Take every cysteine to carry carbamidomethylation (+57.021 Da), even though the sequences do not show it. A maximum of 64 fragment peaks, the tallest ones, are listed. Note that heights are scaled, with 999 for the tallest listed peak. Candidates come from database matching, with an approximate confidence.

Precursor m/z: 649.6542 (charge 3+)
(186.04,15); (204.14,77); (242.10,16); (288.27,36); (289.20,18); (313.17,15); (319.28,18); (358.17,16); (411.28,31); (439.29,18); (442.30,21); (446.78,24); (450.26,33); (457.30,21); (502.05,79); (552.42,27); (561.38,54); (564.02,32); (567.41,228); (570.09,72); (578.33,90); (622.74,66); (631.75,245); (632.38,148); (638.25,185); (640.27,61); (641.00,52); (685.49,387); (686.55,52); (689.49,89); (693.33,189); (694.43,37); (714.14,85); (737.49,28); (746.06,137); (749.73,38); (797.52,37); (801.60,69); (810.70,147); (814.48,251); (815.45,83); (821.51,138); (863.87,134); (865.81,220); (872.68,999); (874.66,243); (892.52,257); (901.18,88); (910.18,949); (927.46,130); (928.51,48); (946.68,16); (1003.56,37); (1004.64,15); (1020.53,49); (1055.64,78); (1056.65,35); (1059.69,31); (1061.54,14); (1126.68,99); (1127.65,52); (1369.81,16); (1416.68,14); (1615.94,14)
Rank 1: KAQELDELQAKDQMDGK, very strong, 99%
Modifications: none; Calculated monoisotopic mass: 1945.9415 Da; Bond coverage: 15 of 16; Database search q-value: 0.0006; Precursor neutral mass: 1945.941 Da; Residues whose order the peaks leave open: G16-K17
Ions assigned: {"b15^2+": 872.68, "y16^2+": 910.18, "b6 or b12^2+": 685.49, "y8": 892.52, "b7": 814.48, "y11^2+": 631.75, "y15^2+": 874.66, "y10^2+": 567.41, "y15-18^2+ or y15-17^2+": 865.81, "y6": 693.33, "y14^2+": 810.70, "y7": 821.51, "y13^2+": 746.06, "b15-18^2+ or b15-17^2+": 863.87, "b8": 927.46, "b10": 1126.68, "y5": 578.33, "y12^2+": 689.49, "b16^2+ or y16-18^2+": 901.18, "b7 13C": 815.45, "y9-18^2+": 502.05, "b9": 1055.64, "y2": 204.14, "y14-18^2+": 801.60, "y5-17": 561.38, "b10 13C": 1127.65, "y9": 1020.53, "b8 13C": 928.51, "b13^2+": 749.73, "y9-17": 1003.56, "y6 13C": 694.43, "b7-17": 797.52, "b9 13C": 1056.65, "y4": 450.26, "b10^2+": 564.02, "y7^2+": 411.28, "b5-18": 552.42, "y8^2+": 446.78, "b4": 457.30, "y3": 319.28, "b12": 1369.81, "y9-17 13C": 1004.64}

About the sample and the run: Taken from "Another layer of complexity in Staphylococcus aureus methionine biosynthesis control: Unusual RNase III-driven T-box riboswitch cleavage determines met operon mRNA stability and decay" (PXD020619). The sample under study is from Staphylococcus aureus subsp. aureus str. Newman. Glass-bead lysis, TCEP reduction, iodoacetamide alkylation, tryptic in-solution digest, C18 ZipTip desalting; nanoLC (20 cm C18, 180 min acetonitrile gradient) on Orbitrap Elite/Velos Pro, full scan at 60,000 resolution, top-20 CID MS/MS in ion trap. Sample details: strain: Newman; material: cells; medium: chemically defined medium without methionine; treatment: methionine addition after methionine deprivation; dose: 10 mM methionine. The proteins were cleaved with trypsin. The fragment scans are low resolution (about ±0.5 m/z).